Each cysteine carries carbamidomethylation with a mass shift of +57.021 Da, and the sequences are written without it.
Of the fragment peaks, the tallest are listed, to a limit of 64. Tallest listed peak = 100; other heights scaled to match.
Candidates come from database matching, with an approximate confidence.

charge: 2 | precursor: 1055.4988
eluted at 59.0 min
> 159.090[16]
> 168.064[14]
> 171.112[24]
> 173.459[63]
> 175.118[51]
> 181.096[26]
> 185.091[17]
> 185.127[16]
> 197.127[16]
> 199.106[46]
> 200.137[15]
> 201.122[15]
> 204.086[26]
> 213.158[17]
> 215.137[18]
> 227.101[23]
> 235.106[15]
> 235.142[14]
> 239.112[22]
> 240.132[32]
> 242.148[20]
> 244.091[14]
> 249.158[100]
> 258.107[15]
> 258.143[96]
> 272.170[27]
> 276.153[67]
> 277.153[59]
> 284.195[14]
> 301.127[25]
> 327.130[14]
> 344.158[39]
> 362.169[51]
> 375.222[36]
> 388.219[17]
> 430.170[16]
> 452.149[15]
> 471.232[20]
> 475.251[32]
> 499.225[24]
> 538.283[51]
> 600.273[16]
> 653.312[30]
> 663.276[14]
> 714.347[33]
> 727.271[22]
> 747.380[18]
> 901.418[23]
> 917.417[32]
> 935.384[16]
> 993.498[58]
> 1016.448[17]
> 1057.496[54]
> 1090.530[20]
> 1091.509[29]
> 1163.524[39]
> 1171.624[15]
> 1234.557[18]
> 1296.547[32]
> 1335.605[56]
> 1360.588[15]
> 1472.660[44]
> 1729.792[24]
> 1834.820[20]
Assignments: 249.158 a2, 258.143 y2-H2O, 276.153 y2, 277.153 b2, 1335.605 y11, 362.169 int YPT, 538.283 y4, 1472.660 y12, 344.158 int YPT-H2O, 1163.524 y9, 375.222 y3, 475.251 b4, 917.417 y15++, 653.312 y5, 499.225 int PTYH, 901.418 y7, 1834.820 b15, 1234.557 y10, 1016.448 y8, 600.273 int PTYHT
Assignment: IYPTYHTAFDTFDYVEK
P(correct): 99%
Not ruled out: none
Mods: none
Elemental formula: C101H136N20O30
Calculated monoisotopic mass: 2108.9731 Da
Intensity explained: 45%
Order not fixed by the main ion series: I1-Y2, P3-T4, T11-F12, E16-K17

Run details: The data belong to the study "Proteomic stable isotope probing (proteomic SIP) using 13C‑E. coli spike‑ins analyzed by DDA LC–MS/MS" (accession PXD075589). Benchmarking of proteomic stable isotope probing: peptides from E. coli grown with defined 13C enrichment (2%, 5%, 50%) were spiked into mouse fecal microbiome peptides at 10:1 or 100:1 ratios, in triplicate. The aim was to assess detection and atom% quantification of labeled peptides in a complex community background. Experimental condition: organism: mouse gut microbiome with Escherichia coli spike-in; material: feces peptides spiked with E. coli peptides; treatment: 13C-labeled E. coli peptide spike-in; dose: 50 atom% 13C. Protease used: trypsin. Measured on Orbitrap Fusion (HCD).